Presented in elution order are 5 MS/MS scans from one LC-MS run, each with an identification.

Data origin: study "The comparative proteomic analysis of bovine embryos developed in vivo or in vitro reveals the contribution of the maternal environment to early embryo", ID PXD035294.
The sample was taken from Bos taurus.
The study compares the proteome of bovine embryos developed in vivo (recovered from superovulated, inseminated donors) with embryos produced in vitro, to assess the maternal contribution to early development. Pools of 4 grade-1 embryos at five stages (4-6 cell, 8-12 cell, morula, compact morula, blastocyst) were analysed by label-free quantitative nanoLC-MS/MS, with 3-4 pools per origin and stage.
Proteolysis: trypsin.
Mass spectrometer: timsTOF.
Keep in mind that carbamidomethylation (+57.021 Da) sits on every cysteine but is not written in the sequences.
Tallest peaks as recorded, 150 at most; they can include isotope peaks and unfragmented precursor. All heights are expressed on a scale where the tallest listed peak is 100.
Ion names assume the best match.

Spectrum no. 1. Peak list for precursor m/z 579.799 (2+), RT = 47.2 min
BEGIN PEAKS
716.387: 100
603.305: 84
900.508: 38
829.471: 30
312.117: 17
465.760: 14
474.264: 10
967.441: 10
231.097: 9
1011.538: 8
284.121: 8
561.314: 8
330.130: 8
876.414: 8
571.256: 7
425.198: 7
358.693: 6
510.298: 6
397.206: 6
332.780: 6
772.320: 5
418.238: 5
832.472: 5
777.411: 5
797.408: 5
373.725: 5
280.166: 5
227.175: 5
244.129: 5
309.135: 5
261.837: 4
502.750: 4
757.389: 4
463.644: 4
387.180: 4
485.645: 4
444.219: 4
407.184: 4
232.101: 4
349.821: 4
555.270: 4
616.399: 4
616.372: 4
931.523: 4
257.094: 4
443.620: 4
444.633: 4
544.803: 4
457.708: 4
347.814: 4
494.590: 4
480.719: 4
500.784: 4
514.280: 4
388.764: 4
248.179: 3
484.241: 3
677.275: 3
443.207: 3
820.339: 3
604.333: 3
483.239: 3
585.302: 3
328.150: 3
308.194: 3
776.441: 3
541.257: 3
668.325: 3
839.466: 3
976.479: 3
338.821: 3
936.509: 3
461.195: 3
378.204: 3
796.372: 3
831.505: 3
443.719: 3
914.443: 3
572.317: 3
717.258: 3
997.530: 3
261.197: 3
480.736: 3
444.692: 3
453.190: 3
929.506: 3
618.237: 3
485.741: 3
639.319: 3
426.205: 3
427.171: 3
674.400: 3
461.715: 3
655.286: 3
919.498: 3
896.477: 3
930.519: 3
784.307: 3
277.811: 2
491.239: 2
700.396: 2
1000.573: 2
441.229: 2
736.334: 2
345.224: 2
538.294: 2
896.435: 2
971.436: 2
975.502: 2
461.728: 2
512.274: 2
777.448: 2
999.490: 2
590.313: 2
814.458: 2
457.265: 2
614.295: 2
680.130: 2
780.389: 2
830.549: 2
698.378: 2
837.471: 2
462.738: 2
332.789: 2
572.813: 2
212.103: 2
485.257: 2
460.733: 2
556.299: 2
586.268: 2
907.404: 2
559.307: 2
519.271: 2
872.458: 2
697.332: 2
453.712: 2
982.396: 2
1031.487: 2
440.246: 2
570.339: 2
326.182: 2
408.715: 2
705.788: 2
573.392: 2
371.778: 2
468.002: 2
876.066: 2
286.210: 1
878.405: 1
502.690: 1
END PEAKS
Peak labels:
mz,ion
227.175,LI internal
231.097,a2
312.117,b3-H2O
330.130,b3
345.224,y3
358.693,y6++
425.198,b4-H2O
426.205,b4-H2O 13C
443.207,b4
474.264,y4
485.257,LIEE internal
556.299,b5
585.302,y5-H2O
603.305,y5
698.378,y6-H2O
716.387,y6
796.372,b7-H2O
829.471,y7
900.508,y8
1011.538,y9-H2O
Best hit: EEALIEEVAR
Assignment confidence: almost certain

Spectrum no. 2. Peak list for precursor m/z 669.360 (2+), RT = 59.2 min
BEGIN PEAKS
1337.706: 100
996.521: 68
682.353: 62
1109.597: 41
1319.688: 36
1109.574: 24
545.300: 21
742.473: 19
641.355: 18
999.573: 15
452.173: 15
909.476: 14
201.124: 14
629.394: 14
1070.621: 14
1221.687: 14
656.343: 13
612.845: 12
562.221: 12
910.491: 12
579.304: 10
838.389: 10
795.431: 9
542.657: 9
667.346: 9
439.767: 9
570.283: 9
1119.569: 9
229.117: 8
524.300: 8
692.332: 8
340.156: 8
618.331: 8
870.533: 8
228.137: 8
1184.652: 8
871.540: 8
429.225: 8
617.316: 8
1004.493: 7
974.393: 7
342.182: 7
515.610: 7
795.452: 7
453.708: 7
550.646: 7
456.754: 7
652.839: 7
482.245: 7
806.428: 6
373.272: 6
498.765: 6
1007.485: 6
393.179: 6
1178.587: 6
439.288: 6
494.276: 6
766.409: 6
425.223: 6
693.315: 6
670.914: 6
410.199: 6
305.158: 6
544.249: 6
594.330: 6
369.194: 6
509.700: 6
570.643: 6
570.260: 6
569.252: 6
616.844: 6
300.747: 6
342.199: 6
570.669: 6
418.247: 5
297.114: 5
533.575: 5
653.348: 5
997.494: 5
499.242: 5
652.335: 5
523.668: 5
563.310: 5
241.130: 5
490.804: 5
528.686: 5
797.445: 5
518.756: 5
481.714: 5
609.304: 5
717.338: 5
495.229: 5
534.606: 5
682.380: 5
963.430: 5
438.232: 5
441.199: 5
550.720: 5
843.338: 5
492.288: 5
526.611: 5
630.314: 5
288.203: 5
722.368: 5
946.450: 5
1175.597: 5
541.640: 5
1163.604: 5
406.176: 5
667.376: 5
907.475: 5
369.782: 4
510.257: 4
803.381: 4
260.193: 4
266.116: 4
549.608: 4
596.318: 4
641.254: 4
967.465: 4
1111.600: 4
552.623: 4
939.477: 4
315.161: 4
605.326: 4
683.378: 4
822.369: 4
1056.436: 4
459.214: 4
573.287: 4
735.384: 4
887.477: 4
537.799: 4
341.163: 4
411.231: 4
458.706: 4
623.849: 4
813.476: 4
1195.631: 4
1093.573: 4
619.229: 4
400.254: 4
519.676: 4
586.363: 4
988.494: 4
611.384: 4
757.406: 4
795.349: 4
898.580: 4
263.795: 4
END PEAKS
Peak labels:
mz,ion
201.124,a2
229.117,b2
288.203,y2
315.161,LSN internal
342.199,b3
429.225,b4
498.765,y8++
545.300,y4
573.287,b10-H2O++
682.353,y5
795.452,y6
909.476,y7
996.521,y8
1109.597,y9
1163.604,b10
1337.706,p
Best hit: DLLSNLHQEIR
Assignment confidence: almost certain

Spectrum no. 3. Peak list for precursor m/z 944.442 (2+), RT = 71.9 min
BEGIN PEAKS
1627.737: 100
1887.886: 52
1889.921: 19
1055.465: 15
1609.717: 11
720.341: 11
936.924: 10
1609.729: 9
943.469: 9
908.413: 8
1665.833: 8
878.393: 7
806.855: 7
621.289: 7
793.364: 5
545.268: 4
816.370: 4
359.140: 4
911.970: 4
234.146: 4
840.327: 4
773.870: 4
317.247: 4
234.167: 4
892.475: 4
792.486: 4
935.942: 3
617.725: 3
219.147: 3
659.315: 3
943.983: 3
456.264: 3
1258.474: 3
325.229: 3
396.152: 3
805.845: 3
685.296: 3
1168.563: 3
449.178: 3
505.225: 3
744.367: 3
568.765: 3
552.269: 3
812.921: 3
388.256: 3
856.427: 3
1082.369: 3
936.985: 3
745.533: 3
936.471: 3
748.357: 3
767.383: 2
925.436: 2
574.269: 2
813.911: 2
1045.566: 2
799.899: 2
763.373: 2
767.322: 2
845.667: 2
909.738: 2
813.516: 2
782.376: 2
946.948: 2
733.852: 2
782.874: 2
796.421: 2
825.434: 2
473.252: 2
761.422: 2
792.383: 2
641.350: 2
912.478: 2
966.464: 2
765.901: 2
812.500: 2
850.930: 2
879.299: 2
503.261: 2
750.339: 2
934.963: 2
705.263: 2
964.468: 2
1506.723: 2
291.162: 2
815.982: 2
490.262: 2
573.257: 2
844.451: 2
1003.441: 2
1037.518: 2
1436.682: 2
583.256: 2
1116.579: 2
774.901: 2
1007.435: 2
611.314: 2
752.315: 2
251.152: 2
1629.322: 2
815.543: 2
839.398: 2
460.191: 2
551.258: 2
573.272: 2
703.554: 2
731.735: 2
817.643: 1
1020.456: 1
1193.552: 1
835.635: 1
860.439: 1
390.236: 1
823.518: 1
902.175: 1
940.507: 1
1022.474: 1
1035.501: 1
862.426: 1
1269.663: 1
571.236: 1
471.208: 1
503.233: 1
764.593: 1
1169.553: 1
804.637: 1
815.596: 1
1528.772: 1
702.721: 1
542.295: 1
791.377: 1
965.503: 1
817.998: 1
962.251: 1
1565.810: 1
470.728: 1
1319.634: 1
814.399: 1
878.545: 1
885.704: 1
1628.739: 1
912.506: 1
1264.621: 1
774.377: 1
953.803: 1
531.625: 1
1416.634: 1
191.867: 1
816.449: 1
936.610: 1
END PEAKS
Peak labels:
mz,ion
234.146,y2
291.162,y3
390.236,y4
573.272,PNTM(ox)L internal
621.289,y6
720.341,b6
750.339,y7
805.845,y15-NH3++
908.413,y9
935.942,p-NH3++
1055.465,y10
1168.563,y11
1416.634,y13
1609.729,y15-H2O
1627.737,y15
1628.739,y15 13C
1887.886,p
Best hit: LFPNTM(ox)LFASEACVGSK
Assignment confidence: highly likely

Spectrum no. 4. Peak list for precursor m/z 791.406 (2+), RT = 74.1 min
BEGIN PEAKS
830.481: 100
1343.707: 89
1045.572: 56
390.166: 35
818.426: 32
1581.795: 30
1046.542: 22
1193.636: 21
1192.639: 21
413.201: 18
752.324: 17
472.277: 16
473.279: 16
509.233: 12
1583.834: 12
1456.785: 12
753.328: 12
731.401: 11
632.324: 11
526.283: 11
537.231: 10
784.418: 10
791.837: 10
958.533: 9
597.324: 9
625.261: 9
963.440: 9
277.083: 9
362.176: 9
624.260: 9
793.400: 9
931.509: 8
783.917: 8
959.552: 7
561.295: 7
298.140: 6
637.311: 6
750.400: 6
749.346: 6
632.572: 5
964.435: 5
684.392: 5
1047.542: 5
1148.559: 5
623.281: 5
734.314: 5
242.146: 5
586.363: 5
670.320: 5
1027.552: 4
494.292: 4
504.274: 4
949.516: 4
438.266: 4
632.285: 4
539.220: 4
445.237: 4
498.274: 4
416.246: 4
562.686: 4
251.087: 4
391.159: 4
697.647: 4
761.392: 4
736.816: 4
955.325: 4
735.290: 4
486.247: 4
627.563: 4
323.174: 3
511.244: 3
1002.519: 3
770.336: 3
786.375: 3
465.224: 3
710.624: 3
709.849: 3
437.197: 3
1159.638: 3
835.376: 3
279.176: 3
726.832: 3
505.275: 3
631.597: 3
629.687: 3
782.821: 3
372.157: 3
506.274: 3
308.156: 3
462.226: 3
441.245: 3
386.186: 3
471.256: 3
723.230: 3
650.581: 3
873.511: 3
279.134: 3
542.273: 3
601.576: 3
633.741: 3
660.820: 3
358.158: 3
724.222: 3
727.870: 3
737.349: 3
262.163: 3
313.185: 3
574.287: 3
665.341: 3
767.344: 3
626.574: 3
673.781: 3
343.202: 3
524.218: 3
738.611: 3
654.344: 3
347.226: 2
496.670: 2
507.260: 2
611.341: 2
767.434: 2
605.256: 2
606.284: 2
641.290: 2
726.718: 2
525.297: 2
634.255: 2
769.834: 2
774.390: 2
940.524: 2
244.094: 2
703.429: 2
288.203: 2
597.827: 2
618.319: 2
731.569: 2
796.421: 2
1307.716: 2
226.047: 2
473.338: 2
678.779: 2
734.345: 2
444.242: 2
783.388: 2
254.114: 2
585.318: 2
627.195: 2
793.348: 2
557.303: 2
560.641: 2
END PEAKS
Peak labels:
mz,ion
277.083,b2
313.185,IQA internal
362.176,a3
372.157,b3-H2O
390.166,b3
471.256,y8-NH3++
537.231,b4
557.303,PFIQA internal
586.363,y5
624.260,b5
734.314,b6-H2O
735.290,b6-NH3
752.324,b6
753.328,b6 13C
830.481,y7
958.533,y8
1027.552,y9-H2O
1045.572,y9
1192.639,y10
1193.636,y10 13C
1581.795,p
Best hit: M(ox)ELFSQPFIQAVR
Assignment confidence: almost certain

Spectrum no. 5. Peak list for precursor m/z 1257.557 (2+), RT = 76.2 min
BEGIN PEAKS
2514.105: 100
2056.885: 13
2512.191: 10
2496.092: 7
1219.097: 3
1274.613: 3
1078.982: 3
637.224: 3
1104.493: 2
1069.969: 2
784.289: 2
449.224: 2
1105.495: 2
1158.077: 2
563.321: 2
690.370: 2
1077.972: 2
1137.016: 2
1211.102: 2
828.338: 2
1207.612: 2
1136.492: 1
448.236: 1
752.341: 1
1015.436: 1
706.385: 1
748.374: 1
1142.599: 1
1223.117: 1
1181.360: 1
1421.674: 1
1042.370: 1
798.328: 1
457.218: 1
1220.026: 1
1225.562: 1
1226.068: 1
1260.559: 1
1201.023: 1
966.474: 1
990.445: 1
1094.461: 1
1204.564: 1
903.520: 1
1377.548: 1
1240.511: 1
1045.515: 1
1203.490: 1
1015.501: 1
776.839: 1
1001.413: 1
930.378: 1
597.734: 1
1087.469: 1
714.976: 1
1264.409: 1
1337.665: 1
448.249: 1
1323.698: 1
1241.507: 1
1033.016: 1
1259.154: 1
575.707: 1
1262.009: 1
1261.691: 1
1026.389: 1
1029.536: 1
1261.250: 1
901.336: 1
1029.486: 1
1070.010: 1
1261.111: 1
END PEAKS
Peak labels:
mz,ion
448.236,y3
690.370,y5
752.341,b7-CH4SO
798.328,b7-H2O
930.378,b8
990.445,y8
1069.969,y18-H2O++
1078.982,y18++
1087.469,y9-NH3
1104.493,y9
1105.495,y9 13C
1136.492,y19++
1201.023,y20++
1225.562,p-CH4SO++
1226.068,p-CH4SO++ 13C
1240.511,b10
1241.507,b10 13C
1274.613,y11
1421.674,y12
2514.105,p
Best hit: LEDVPDM(ox)NYFAVNNEGEICIR
Assignment confidence: highly likely